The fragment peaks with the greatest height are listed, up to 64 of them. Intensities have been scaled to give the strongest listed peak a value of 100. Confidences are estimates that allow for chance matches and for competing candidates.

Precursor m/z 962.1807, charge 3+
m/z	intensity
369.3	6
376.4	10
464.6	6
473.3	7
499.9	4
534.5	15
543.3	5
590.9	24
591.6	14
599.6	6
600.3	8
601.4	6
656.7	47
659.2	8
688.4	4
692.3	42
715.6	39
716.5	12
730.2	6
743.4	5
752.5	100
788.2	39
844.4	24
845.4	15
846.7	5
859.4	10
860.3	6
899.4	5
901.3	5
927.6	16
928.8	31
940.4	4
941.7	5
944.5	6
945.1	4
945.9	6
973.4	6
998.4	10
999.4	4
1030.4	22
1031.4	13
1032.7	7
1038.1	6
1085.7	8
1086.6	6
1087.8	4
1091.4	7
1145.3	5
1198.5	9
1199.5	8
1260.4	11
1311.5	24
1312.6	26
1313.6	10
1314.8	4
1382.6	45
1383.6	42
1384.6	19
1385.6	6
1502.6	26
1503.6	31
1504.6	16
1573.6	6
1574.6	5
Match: [TMT6plex]-ELESPAAASLLAPM[Oxidation]DLGEEPLEK[TMT6plex] (99%)
PTMs: a TMT 6/10/11-plex tag on the N-terminus, oxidation on M14 and a TMT 6/10/11-plex tag on K23; Calculated mass: 2883.5193 Da; Error: +0.3 ppm; Taxon: Mus musculus; Measured neutral mass: 2883.520 Da
Explained peaks:
656.7: b11^2
1382.6: b12
692.3: b12^2
1383.6: b12 M+1
715.6: y4
1502.6: y11
1311.5: b11
844.4: y5
1030.4: y7
927.6: b7 or b16^2
845.4: y5 M+1
1031.4: y7 M+1
716.5: y4 M+1
376.4: y1
998.4: b8
1198.5: b10
1199.5: b10 M+1
600.3: y3-H2O
973.4: y6
1573.6: y12
1574.6: y12 M+1
899.4: a7
999.4: b8 M+1
688.4: b4

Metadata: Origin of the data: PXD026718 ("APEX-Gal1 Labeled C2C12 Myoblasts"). The sample derives from Mus musculus. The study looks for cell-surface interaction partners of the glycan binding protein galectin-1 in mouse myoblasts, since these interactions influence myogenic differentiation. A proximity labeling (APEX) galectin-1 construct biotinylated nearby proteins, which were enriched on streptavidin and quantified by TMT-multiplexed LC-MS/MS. The sample: strain: C2C12; material: myoblast cells; treatment: APEX-galectin-1 proximity labeling; extract: streptavidin enrichment of biotinylated proteins. Cleaved with trypsin. Precursors were fragmented using CID; instrument: Orbitrap Fusion. Fragment m/z values are accurate only to about 0.5.